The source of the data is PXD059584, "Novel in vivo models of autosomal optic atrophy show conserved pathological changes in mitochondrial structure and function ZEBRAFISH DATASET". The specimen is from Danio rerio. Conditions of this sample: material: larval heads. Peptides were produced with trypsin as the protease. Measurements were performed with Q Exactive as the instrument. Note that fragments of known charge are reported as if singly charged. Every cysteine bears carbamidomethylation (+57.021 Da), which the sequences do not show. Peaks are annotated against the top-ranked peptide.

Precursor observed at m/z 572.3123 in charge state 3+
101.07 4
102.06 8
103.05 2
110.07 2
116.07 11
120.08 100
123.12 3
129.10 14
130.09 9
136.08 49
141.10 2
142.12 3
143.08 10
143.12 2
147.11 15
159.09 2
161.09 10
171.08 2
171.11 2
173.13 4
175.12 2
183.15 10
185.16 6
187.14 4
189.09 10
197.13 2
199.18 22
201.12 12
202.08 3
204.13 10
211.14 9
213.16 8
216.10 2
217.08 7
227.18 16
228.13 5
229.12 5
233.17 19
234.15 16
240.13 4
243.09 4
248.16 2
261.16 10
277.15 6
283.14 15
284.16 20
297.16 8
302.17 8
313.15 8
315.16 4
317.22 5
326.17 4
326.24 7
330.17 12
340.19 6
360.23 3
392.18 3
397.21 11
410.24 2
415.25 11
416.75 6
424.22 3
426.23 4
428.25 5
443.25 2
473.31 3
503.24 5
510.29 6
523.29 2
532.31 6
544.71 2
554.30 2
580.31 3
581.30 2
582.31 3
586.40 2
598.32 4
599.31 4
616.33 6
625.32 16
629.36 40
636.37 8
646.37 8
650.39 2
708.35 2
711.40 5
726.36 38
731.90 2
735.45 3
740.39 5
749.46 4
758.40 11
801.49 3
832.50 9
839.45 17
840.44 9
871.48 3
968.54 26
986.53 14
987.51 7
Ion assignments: 147.11 [y1] | 234.15 [y2] | 397.21 [y3] | 510.29 [y4] | 625.32 [y5] | 726.36 [y6] | 839.45 [y7] | 986.53 [y8] | 189.09 [b2] | 302.17 [b3] | 415.25 [b4] | 616.33 [b6] | 129.10 [y1-18] | 130.09 [y1-17] | 708.35 [y6-18] | 171.08 [b2-18] | 284.16 [b3-18] | 598.32 [b6-18] | 599.31 [b6-17] | 711.40 [b7-18] | 161.09 [a2] | 173.13 [int(SL-28)] | 199.18 [int(LI-28)] | 201.12 [int(SL)] | 202.08 [int(NS)] | 217.08 [int(TD)] | 227.18 [int(LI)] | 228.13 [int(IN)] | 229.12 [int(DL)] | 233.17 [int(LF-28)] | 261.16 [int(LF)] | 277.15 [int(LY)] | 297.16 [int(INS-18)] | 315.16 [int(INS)] | 330.17 [int(LTD)] | 428.25 [int(LINS)] | 443.25 [int(LTDL)] | 120.08 [imm. F] | 136.08 [imm. Y]
Proposed sequence: STLINSLFLTDLYSK
Est. probability: 99%
Explained intensity: 60%; Backbone bonds with an ion: 12 of 14; Source protein: Septin (septin15, A0A8M9PMV4); Residues: 89-103; Organism: Danio rerio; Order not shown by the fragments: S1-T2, N5-S6